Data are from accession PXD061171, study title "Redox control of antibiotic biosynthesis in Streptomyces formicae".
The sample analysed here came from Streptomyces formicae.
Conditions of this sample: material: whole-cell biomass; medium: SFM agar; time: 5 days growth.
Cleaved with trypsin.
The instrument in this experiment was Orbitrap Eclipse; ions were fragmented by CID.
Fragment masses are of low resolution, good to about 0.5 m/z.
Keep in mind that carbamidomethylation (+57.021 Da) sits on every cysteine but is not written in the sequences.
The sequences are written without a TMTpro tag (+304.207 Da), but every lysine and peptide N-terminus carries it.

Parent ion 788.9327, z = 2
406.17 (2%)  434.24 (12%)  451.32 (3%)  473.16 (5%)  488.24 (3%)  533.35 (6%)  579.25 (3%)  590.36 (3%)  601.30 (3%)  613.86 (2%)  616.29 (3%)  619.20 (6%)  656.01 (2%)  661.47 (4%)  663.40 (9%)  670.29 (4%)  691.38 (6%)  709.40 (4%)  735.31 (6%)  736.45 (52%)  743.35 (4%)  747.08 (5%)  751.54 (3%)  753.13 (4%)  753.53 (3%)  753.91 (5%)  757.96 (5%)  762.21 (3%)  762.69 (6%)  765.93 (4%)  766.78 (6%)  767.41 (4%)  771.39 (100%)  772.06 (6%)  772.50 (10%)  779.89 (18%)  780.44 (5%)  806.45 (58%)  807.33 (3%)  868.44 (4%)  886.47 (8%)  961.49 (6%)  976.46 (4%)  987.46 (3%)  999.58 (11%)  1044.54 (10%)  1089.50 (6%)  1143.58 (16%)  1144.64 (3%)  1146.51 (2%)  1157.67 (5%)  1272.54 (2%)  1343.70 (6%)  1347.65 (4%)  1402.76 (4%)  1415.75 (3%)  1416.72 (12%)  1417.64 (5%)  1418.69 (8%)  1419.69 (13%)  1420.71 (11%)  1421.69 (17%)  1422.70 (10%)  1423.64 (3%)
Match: EVGTDGILGGQAR - 0.99
Modifications: only the fixed ones; Chemical formula: C60[13C]7H114N18[15N]2O23; Precursor error: -2.1 ppm; Explained intensity: 50%; Backbone bonds with an ion: 9 of 12; Order not fixed by the main ion series: G6-I7, G10-A12
Ions assigned:
406.17 (2%)(a1)  434.24 (12%)(b1)  451.32 (3%)(unknown)  473.16 (5%)(unknown)  488.24 (3%)(y5)  533.35 (6%)(b2)  579.25 (3%)(unknown)  590.36 (3%)(b3)  601.30 (3%)(y6)  613.86 (2%)(unknown)  616.29 (3%)(unknown)  619.20 (6%)(unknown)  656.01 (2%)(unknown)  661.47 (4%)(unknown)  663.40 (9%)(a4)  670.29 (4%)(unknown)  691.38 (6%)(b4)  709.40 (4%)(unknown)  735.31 (6%)(unknown)  736.45 (52%)(unknown)  743.35 (4%)(unknown)  747.08 (5%)(unknown)  751.54 (3%)(unknown)  753.13 (4%)(unknown)  753.53 (3%)(unknown)  753.91 (5%)(unknown)  757.96 (5%)(unknown)  762.21 (3%)(unknown)  762.69 (6%)(unknown)  765.93 (4%)(unknown)  766.78 (6%)(unknown)  767.41 (4%)(unknown)  771.39 (100%)(y8)  772.06 (6%)(unknown)  772.50 (10%)(unknown)  779.89 (18%)(parent-18(2+))  780.44 (5%)(unknown)  806.45 (58%)(b5)  807.33 (3%)(b5 13C)  868.44 (4%)(y9-18)  886.47 (8%)(y9)  961.49 (6%)(unknown)  976.46 (4%)(b7)  987.46 (3%)(y10)  999.58 (11%)(unknown)  1044.54 (10%)(y11)  1089.50 (6%)(b8)  1143.58 (16%)(y12)  1144.64 (3%)(y12 13C)  1146.51 (2%)(b9)  1157.67 (5%)(unknown)  1272.54 (2%)(unknown)  1343.70 (6%)(unknown)  1347.65 (4%)(unknown)  1402.76 (4%)(b12)  1415.75 (3%)(unknown)  1416.72 (12%)(unknown)  1417.64 (5%)(unknown)  1418.69 (8%)(unknown)  1419.69 (13%)(unknown)  1420.71 (11%)(unknown)  1421.69 (17%)(unknown)  1422.70 (10%)(unknown)  1423.64 (3%)(unknown)